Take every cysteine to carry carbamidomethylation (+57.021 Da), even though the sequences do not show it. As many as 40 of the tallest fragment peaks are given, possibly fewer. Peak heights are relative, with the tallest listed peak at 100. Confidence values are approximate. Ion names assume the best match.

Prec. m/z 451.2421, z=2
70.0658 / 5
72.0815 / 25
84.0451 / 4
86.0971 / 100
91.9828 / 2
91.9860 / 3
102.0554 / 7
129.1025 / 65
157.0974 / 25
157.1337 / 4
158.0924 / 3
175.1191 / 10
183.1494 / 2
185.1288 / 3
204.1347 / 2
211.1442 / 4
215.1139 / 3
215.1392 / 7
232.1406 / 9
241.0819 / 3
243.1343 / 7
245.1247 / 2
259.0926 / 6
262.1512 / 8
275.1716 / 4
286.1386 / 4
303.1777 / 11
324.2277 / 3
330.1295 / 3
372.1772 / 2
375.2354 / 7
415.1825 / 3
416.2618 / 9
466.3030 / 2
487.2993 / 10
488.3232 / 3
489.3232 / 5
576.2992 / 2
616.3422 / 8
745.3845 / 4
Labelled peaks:
  84.05 immonium E-H2O
  86.10 immonium L/I
  102.06 immonium E
  129.10 a1
  157.10 b1
  157.13 internal AL-CO
  158.09 y1-NH3
  175.12 y1
  185.13 internal AL
  215.11 y2-NH3
  232.14 y2
  241.08 internal EE-H2O
  259.09 internal EE
  286.14 b2
  303.18 y3
  330.13 internal EEA
  415.18 b3
  416.26 y4
  487.30 y5
  616.34 y6
  745.38 y7
Suggested sequence: [Carbamyl]-IEEALAGR
How sure: 90%
Modifications: carbamylation on the N-terminus
Elemental formula: C37H64N12O14
Intensity explained: 75%
From protein: Enolase (eno, A0A191W6B1)
Position in protein: 413-420
Species: Vibrio anguillarum
Neutral mass: 900.470 Da
Order not shown by the fragments: none

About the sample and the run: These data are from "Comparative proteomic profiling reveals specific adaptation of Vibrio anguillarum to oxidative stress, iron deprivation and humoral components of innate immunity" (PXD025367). organism=Vibrio anguillarum. Protein cleavage by trypsin. Acquisition details: instrument Q Exactive, fragmentation HCD.